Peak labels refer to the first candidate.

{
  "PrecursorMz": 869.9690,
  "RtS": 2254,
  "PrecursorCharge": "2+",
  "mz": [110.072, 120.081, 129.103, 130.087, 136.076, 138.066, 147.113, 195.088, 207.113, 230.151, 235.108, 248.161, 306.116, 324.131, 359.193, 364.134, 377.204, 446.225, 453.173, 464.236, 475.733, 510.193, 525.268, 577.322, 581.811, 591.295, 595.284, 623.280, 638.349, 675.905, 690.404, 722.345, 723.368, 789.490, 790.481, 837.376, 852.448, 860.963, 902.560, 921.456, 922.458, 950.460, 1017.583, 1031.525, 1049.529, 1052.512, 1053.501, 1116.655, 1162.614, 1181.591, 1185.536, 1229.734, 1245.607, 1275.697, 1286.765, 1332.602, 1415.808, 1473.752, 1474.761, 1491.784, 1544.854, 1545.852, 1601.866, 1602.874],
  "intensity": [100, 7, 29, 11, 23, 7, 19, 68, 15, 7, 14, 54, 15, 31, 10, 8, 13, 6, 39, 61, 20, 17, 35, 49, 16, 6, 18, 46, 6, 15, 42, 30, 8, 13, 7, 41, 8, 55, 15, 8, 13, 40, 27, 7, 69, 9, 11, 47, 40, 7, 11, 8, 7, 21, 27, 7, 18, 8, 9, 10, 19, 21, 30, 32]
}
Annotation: 110.072: H immonium; 129.103: y1-H2O+; 130.087: y1-NH3+; 147.113: y1+; 195.088: b2+; 230.151: y2-H2O+; 248.161: y2+; 324.131: b3+; 359.193: y3-H2O+; 377.204: y3+; 446.225: y4-H2O+; 453.173: b4+; 464.236: y4+; 475.733: b9++; 510.193: b5+; 525.268: b10++; 577.322: y5+; 581.811: b11++; 595.284: a6+; 623.280: b6+; 638.349: b12++; 690.404: y6+; 722.345: b7+; 837.376: b8+; 860.963: prec-H2O++; 902.560: y8+; 950.460: b9+; 1017.583: y9+; 1031.525: b10-H2O+; 1049.529: b10+; 1116.655: y10+; 1162.614: b11+; 1229.734: y11+; 1275.697: b12+; 1286.765: y12+; 1415.808: y13+; 1473.752: b14-H2O+; 1474.761: b14-H2O+ iso1; 1491.784: b14+; 1544.854: y14+; 1545.852: y14+ iso1; 1601.866: y15+; 1602.874: y15+ iso1
Sequence: HGEEGIVDLVILSETK
Certainty: almost certain, 99%
Modifications: none
Formula: C76H127N19O27
Precursor error: +4.9 ppm
Backbone bonds with an ion: 15 of 15
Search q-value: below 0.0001
Protein: DNA-directed RNA polymerase subunit beta (rpoB1, Q6LXI9)
Stretches of unproven order: none

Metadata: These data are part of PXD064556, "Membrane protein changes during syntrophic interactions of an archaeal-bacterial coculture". Species in the dataset: Nitratidesulfovibrio vulgaris str. Hildenborough and Methanococcus maripaludis S2. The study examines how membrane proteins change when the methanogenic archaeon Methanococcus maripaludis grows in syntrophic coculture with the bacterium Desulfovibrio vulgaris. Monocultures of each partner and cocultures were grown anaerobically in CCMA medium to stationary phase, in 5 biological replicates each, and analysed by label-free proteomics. The sample: treatment: monoculture; material: whole cells; medium: CCMA medium, anaerobic, 37 °C; time: stationary phase. Proteolysis: trypsin. Measured on Orbitrap Exploris 480 (HCD).